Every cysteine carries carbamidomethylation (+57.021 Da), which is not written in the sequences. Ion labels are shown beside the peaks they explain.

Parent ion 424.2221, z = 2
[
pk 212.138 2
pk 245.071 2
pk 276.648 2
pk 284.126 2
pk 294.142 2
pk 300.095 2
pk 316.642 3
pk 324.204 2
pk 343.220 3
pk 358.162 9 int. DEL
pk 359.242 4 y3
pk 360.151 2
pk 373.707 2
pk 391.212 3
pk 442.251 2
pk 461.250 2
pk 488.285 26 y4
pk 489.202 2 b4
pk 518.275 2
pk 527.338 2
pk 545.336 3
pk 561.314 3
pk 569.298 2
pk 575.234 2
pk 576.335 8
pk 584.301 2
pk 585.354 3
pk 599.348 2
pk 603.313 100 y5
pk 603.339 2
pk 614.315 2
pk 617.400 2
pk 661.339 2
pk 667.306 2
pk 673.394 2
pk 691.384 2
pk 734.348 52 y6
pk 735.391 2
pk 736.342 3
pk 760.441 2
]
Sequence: LMDELAR (almost certain)
Modifications: none; Formula: C35H62N10O12S; Mass error: +3.2 ppm; Intensity explained: 70%; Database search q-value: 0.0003; From protein: ABC transporter, ATP-binding protein (BruAb1_1025, Q57DA9); Position in protein: 135-141

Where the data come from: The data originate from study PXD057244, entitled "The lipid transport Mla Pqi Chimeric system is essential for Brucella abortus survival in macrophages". Organism: Brucella abortus. Conditions of this sample: material: cell lysate; extract: Strep-tag affinity pull-down of MpcA (MagStrep XT beads). Digestion of the proteins employed trypsin. What were the spectra measured on? timsTOF Pro.